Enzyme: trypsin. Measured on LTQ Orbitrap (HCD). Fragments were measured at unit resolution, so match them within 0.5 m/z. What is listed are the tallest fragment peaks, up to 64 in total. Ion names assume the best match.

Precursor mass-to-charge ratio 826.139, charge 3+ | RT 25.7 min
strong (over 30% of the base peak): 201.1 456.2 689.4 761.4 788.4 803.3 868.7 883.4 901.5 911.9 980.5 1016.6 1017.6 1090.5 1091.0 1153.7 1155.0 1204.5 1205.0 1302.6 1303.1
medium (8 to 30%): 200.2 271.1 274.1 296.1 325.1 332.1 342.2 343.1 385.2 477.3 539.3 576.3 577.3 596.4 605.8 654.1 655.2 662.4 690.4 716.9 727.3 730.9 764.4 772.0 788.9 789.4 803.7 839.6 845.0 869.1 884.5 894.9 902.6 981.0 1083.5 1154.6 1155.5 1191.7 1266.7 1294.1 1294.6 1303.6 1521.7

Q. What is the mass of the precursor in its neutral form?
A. Mass (neutral) 2475.395 Da, computed as (m/z − 1.00728) × 3.

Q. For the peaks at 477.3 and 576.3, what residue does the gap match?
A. The gap amounts to 99.0; the matching residue is valine (V) at residue mass 99.1.

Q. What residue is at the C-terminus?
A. Arginine [R].

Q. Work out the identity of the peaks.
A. 911.9 = y17++ | 1153.7 = y11+ | 1016.6 = y10+ | 788.4 = y8+ | 883.4 = b8+ | 901.5 = y9+ | 689.4 = y7+ | 456.2 = b4+ | 1017.6 = y10+ M+1 | 576.3 = y6+ | 902.6 = y9+ M+1 | 845.0 = b15++ | 1266.7 = y12+ | 1154.6 = y11+ M+1 | 477.3 = y5+ | 690.4 = y7+ M+1 | 894.9 = b16++ | 605.8 = b11++ | 655.2 = b6+ | 385.2 = y11+++ or b7++ | 662.4 = b12++ | 730.9 = b13++

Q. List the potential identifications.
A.
- ALRDAKLDKAQIHDLVLVGGSTR, 99%

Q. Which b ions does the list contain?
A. b4, b6, b8, b11, b12, b13, b15 and b16.

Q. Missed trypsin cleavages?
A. Uncut after R3, K6 and K9; total 3.

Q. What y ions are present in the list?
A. y5, y6, y7, y8, y9, y10, y11, y12 and y17.

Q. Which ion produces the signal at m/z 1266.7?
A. The identity of the m/z 1266.7 peak is y12+: the last 12 residues (IHDLVLVGGSTR), charge 1+.